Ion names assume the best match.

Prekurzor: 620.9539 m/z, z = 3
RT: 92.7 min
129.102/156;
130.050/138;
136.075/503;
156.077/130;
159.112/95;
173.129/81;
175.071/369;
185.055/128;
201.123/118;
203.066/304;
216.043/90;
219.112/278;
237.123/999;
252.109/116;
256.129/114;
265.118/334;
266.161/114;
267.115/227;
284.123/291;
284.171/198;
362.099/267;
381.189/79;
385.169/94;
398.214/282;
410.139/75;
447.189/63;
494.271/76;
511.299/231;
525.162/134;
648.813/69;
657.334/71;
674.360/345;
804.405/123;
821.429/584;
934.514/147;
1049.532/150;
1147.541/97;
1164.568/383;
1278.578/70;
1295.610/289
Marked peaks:
mz,ion
284.171,y(2)
398.214,y(3)
511.299,y(4)
674.360,y(5)
821.429,y(6)
934.514,y(7)
1049.532,y(8)
1164.568,y(9)
1295.610,y(10)
203.066,b(2)
129.102,y(1)-18
266.161,y(2)-18
381.189,y(3)-17
494.271,y(4)-17
657.334,y(5)-17
804.405,y(6)-17
1147.541,y(9)-17
1278.578,y(10)-17
185.055,b(2)-18
284.123,b(3)-18
385.169,b(4)-18
175.071,a(2)
173.129,int(VT-28)
201.123,int(VT)
237.123,int(TY-28)
252.109,int(NH)
265.118,int(TY)
362.099,int(MDD)
410.139,int(YMD)
525.162,int(YMDD)
136.075,imm. Y
Sequences that fit:
1. DSVTYMDDIFYLNHK [very high]
Mods: none | Formula: C84H121N19O27S | Monoisotopic mass: 1859.8400 Da | Mass error: -0.1 ppm | Explained intensity: 86% | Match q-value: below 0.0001 | Measured neutral mass: 1859.840 Da | Order not fixed by the main ion series: D1-S2, V3-Y5, H14-K15

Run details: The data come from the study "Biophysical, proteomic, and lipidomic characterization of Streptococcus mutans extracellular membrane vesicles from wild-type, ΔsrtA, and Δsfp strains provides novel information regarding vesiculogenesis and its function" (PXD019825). Organism(s): Streptococcus mutans serotype C. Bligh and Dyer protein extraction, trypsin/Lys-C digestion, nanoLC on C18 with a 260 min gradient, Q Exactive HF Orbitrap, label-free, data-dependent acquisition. Sample details: material: cytoplasmic membrane; medium: Terleckyj defined medium; genotype: sfp deletion. Digestion protease: trypsin. The measurements were made on Q Exactive HF.